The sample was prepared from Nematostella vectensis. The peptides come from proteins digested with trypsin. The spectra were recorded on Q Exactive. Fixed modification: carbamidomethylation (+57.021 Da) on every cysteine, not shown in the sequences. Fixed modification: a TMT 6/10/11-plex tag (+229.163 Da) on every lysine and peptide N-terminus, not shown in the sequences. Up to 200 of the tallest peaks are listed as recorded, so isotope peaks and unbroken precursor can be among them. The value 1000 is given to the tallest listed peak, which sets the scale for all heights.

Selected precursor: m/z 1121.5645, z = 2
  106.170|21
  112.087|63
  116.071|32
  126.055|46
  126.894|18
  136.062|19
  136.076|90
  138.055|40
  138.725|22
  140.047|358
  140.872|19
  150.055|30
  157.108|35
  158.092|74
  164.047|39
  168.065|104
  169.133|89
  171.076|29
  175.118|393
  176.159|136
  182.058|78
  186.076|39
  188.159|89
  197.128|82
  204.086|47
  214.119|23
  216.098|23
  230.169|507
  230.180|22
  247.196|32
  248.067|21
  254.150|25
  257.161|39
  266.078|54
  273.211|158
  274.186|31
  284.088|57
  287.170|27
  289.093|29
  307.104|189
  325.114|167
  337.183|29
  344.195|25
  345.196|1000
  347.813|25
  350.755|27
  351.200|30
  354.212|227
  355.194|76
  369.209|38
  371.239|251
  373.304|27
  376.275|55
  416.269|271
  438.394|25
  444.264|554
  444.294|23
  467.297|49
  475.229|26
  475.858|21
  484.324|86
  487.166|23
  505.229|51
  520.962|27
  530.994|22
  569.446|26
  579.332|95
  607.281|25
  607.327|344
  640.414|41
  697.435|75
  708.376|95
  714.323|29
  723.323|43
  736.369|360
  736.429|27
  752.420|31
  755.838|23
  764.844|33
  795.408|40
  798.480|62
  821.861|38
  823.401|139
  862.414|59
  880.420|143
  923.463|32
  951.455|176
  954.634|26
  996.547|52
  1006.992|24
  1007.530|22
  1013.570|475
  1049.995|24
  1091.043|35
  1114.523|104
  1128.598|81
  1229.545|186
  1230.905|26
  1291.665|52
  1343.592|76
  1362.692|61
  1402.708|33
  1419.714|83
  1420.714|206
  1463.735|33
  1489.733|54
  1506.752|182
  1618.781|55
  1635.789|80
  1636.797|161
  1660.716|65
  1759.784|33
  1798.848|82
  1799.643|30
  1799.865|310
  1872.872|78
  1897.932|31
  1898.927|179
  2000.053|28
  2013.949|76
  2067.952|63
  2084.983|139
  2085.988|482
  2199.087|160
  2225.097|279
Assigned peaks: 112.09 is imm. R-NH3, 136.08 is imm. Y, 157.11 is y1-H2O, 158.09 is y1-NH3, 169.13 is internal PV-CO, 175.12 is y1, 197.13 is internal PV, 214.12 is internal GGV, 216.10 is internal NT, 230.17 is cleaved tag, 257.16 is y2-NH3, 274.19 is y2, 345.20 is b1, 354.21 is y3-NH3, 371.24 is y3, 416.27 is a2, 444.26 is b2, 467.30 is y4-NH3, 484.32 is y4, 579.33 is a3, 607.33 is b3, 640.41 is y6, 697.44 is y7, 708.38 is a4, 736.37 is b4, 795.41 is a5, 798.48 is y8, 823.40 is b5, 862.41 is b6-H2O, 880.42 is b6, 923.46 is a7, 951.46 is b7, 996.55 is y10-NH3, 1013.57 is y10, 1114.52 is b8, 1128.60 is y11, 1229.55 is b9, 1291.67 is y12, 1343.59 is b10, 1362.69 is y13, 1419.71 is y14, 1489.73 is y15-NH3, 1506.75 is y15, 1618.78 is y16-NH3, 1635.79 is y16, 1798.85 is y17, 1897.93 is y18
Matches:
1. DVYESGAYDNTTGGVLPVR [99%]
Elemental formula: C95[13C]4H153N24[15N]O34
Calculated mass: 2241.1116 Da
Intensity explained: 58%
Backbone bonds with an ion: 17 of 18
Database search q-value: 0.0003